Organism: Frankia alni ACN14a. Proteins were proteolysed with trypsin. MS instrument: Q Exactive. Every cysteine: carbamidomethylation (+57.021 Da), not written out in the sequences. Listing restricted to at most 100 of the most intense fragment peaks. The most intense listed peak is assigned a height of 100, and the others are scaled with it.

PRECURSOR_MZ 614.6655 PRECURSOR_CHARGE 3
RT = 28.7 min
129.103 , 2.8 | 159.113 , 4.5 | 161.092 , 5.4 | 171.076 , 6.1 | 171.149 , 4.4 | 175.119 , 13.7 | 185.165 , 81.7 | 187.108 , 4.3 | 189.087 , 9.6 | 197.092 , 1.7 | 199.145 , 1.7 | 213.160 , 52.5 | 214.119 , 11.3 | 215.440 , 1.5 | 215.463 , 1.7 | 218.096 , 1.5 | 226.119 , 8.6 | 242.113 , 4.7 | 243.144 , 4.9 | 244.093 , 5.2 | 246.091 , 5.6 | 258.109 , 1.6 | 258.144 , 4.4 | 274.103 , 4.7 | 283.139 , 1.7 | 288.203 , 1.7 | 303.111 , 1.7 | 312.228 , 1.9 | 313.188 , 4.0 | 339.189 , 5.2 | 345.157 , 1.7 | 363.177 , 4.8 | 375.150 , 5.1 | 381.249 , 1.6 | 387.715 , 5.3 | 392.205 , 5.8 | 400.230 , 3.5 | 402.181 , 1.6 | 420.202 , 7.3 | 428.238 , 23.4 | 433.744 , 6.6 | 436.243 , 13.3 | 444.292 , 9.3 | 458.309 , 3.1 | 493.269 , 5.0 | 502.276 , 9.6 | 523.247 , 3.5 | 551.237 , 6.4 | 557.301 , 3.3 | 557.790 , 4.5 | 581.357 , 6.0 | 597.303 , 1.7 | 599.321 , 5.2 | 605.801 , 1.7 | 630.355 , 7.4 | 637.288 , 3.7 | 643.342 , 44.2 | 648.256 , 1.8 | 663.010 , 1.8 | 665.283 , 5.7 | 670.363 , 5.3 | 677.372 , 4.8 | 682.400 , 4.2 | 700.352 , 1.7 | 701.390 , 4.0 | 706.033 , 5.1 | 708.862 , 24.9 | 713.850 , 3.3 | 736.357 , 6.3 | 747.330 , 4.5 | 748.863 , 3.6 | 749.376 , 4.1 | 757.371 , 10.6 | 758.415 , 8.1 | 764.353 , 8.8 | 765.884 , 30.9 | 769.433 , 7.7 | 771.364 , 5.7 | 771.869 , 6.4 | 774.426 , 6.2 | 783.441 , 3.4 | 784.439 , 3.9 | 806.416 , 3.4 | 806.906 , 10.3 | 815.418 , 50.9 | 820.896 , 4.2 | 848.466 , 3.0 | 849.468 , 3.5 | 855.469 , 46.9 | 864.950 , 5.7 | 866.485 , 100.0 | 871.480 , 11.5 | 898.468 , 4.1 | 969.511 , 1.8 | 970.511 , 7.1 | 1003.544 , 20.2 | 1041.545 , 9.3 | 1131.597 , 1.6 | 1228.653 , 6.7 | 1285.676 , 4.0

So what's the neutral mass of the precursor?
Multiplying (m/z − 1.00728) by 3 gives a neutral mass of 1840.975 Da.

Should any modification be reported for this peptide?
None to report.

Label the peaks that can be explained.
866.485 = y8 | 185.165 = a2 | 213.160 = b2 | 815.418 = y15++ | 643.342 = y12++ | 765.884 = y14++ | 708.862 = y13++ | 1003.544 = y9 | 175.119 = y1 | 214.119 = int(VN) | 757.371 = y14-NH3++ | 806.906 = y15-NH3++ | 502.276 = y9++ | 189.087 = int(ST) | 444.292 = y4 | 226.119 = int(PQ) | 769.433 = y7 | 420.202 = int(GPQH) | 1228.653 = y11 | 433.744 = y8++ | 171.076 = int(ST-H2O) | 581.357 = y5 | 864.950 = y16++ | 246.091 = int(NM) | 161.092 = int(ST-CO) | 493.269 = y9-H2O++ | 363.177 = int(PQH) | 557.790 = y10-NH3++ | 171.149 = int(VV-CO) | 682.400 = y6 | 313.188 = int(VVN) | 1285.676 = y12 | 806.416 = y15-H2O++ | 848.466 = y8-H2O | 312.228 = b3 | 345.157 = int(VNM) | 597.303 = b6-NH3 | 283.139 = int(GPQ) | 199.145 = int(VV) | 700.352 = y13-NH3++ | 288.203 = y2 | 303.111 = int(NMG) | 1131.597 = y10 | 402.181 = int(VNMG) | 218.096 = int(NM-CO)

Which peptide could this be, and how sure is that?
#1 IVVNMGPQHPSTHGVLR 99%

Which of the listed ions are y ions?
y1, y2, y4, y5, y6, y7, y8, y9, y10, y11, y12, y13, y14, y15 and y16.

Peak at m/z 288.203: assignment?
Peak m/z 288.203 -> y2: the last 2 residues (LR), charge 1+.

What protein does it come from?
NADH-quinone oxidoreductase subunit D (nuoD, Q0RRW5), residues 69 to 85.

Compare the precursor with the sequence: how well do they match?
Taking 614.6650 as the calculated m/z, the error equals +0.9 ppm.